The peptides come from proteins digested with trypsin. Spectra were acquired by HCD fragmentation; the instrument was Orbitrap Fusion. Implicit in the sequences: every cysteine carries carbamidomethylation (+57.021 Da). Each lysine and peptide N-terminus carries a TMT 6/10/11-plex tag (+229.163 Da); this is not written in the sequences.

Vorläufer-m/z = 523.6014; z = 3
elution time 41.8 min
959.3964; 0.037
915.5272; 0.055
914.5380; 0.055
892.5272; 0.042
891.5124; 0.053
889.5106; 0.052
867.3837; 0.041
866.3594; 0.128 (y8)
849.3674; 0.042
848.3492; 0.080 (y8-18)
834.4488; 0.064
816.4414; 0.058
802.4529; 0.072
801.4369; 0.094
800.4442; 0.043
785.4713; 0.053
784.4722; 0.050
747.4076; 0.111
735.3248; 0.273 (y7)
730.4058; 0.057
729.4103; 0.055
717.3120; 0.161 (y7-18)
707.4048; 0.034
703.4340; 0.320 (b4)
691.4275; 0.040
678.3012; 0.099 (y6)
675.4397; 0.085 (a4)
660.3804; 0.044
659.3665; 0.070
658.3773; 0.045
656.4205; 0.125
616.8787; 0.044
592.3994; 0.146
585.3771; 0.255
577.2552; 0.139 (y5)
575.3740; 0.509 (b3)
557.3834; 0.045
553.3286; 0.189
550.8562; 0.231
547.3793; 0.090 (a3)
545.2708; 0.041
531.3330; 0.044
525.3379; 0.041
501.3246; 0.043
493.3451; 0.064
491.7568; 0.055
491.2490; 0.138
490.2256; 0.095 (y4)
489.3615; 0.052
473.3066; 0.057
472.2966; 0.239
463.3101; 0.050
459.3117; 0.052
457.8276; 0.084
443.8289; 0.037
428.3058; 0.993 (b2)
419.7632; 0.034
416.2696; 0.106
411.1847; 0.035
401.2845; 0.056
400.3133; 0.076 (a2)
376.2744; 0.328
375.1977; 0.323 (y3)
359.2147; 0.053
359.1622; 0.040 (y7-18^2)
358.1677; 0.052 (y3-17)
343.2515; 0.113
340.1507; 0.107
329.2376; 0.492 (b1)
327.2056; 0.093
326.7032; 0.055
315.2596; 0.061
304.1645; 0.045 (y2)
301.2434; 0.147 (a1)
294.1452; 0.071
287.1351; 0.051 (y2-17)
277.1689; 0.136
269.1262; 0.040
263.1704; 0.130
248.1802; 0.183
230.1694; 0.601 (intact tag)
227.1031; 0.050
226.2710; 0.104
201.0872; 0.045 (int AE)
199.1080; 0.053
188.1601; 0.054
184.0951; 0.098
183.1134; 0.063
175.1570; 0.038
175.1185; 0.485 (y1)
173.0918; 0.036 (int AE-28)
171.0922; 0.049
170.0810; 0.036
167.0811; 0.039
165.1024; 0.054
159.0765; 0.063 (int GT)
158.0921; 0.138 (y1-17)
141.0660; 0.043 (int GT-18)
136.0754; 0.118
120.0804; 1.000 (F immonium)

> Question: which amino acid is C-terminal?
Arginine, i.e. R.

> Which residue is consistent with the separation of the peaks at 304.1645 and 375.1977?
The observed gap, 71.0332, agrees with the residue mass of alanine (A), 71.0371.

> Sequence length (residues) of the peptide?
Residues: 12.

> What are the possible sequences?
VVFQMGTSDAER 0.99

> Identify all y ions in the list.
y1, y2, y3, y4, y5, y6, y7 and y8.

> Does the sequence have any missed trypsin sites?
Missed cleavages: none.

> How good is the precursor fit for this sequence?
Calculation gives m/z 523.6029, hence an error of -2.8 ppm.

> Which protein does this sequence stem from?
tRNA-dihydrouridine(20) synthase [NAD(P)+]-like (DUS2, Q9NX74), residues 84 to 95.